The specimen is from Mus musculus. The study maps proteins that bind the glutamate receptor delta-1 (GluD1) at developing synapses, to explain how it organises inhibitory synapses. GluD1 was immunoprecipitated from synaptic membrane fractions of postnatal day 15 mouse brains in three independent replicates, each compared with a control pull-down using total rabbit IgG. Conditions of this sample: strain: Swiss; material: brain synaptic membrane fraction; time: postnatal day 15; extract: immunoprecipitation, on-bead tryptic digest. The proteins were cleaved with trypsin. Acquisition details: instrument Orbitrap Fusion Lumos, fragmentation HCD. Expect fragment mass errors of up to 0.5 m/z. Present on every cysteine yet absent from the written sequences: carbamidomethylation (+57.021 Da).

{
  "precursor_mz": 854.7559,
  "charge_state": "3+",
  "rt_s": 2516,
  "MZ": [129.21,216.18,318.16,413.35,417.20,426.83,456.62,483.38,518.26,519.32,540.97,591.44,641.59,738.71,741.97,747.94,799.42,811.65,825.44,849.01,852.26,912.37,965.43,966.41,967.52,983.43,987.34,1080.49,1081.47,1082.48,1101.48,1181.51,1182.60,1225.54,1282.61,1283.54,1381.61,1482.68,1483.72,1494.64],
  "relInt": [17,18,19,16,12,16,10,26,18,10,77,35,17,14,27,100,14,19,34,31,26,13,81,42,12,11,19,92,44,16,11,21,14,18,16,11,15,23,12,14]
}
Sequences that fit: {"[-17.0265]-QVRDQQNLPYGVTPASPSGHSQGR": "90%"}
Modifications: cyclisation to pyroglutamate on the N-terminus | Elemental formula: C108H168N36O37 | Calculated monoisotopic mass: 2561.2371 Da | Error: +3.4 ppm | Cleavages seen: 9 of 23 | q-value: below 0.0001 | Precursor neutral mass: 2561.246 Da
Peak annotations: 413.35 y8++; 426.83 b7++; 456.62 y9++; 483.38 b8++; 540.97 y11++; 591.44 y12++; 741.97 b13++ or y15-H2O++; 799.42 y16++; 825.44 y8; 849.01 p-H2O+++; 852.26 b7; 912.37 y9; 965.43 b8; 966.41 b8 iso1; 983.43 y10; 1080.49 y11; 1081.47 y11 iso1; 1181.51 y12; 1182.60 y12 iso1; 1225.54 b10; 1282.61 b11; 1283.54 b11 iso1; 1381.61 b12; 1482.68 b13; 1483.72 b13 iso1